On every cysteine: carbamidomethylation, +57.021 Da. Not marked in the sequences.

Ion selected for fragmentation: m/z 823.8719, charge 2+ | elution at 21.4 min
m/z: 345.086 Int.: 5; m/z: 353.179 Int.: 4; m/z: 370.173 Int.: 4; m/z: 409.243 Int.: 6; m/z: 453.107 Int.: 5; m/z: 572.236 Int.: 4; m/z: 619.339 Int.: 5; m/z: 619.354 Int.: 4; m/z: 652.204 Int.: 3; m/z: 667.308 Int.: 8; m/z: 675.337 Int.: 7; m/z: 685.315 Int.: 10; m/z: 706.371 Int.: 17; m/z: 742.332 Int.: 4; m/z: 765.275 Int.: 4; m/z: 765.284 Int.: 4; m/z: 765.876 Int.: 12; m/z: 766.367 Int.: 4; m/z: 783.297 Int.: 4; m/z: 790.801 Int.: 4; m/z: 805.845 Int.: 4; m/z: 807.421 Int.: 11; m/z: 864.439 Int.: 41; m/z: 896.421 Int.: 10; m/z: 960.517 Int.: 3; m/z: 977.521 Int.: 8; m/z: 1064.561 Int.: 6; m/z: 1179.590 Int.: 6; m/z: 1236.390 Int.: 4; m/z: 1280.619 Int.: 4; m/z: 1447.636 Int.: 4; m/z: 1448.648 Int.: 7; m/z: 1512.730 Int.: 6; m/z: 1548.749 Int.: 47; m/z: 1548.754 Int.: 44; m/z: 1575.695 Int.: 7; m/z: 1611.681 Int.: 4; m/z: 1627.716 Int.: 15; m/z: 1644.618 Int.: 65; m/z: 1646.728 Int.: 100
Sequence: AQS[+79.9663]TDSLGTSGSLQSK - 75% / AQST[+79.9663]DSLGTSGSLQSK - 20%
Too few site-determining ions to place the modification firmly.
Protein match: Rab GTPase-binding effector protein 1 (RABEP1, Q15276)
Residues: 405-420
Protein's organism: Homo sapiens
Neutral mass: 1645.729 Da
Fragment annotation under the best match:
mz,ion
619.339,y6
706.371,y7
807.421,y8
864.439,y9
977.521,y10
1064.561,y11
1179.590,y12
1280.619,y13
1447.636,y14
1575.695,y15
783.297,b7
960.517,y10-NH3
675.337,y14-H3PO4++
370.173,b4-H3PO4
572.236,b6-H3PO4
652.204,b6-H2O
685.315,b7-H3PO4
765.284,b7-H2O
742.332,b8-H3PO4
1646.728,parent
1448.648,y14 iso1

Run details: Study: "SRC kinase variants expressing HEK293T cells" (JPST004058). The sample under study is from Homo sapiens. The sample: strain: HEK293T; material: cell lysate; extract: TiO2 phosphopeptide enrichment. Protease for the digest: trypsin.